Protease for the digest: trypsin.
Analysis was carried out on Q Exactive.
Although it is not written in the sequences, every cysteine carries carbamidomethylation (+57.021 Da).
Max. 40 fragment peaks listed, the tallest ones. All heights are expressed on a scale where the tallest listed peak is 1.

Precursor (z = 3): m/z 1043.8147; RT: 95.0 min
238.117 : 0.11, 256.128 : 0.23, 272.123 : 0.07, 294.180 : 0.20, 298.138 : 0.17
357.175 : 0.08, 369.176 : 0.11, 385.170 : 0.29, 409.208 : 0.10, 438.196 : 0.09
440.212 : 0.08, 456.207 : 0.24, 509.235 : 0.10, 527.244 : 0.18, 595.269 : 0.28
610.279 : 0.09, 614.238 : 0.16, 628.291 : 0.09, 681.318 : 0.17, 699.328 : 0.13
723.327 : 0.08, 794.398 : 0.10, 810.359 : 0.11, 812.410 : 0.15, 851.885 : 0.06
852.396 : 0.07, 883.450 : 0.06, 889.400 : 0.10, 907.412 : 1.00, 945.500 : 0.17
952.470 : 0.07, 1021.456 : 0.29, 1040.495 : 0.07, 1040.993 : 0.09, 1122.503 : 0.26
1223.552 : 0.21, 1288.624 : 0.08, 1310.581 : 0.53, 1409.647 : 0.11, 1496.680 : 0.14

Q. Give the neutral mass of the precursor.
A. It is 3128.422 Da, since (m/z − 1.00728) × 3 gives that value.

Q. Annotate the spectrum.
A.
b3-H2O: 238.117
b3: 256.128
int. AEA: 272.123
y2: 294.180
y5++: 298.138
a4: 357.175
int. PAEA: 369.176
b4: 385.170
y3: 409.208
b5-H2O: 438.196
int. PAEAA: 440.212
b5: 456.207
b6-H2O: 509.235
b6: 527.244
y5: 595.269
b7-H2O: 610.279
int. PSQGED: 614.238
b7: 628.291
b8-H2O: 681.318
b8: 699.328
y6: 723.327
b9-H2O: 794.398
y7: 810.359
b9: 812.410
b18-H2O++: 851.885
b10: 883.450
y8-H2O: 889.400
y8: 907.412
b11-H3PO4: 952.470
y9: 1021.456
y20++: 1040.495
y20++ 13C: 1040.993
y10: 1122.503
y11: 1223.552
y26-H3PO4++: 1288.624
y12: 1310.581
y13: 1409.647
y14: 1496.680

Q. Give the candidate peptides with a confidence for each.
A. SPAEAATALAS(ph)PKSEAASVSTTNPSQGEDFK
Confidence: 0.95

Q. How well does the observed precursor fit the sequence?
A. The calculated m/z is 1043.8135, so the error is +1.1 ppm.

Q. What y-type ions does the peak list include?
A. y2, y3, y5, y6, y7, y8, y9, y10, y11, y12, y13, y14 and y20.

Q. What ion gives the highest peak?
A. m/z 907.412 = y8; the last 8 residues (PSQGEDFK), charge 1+.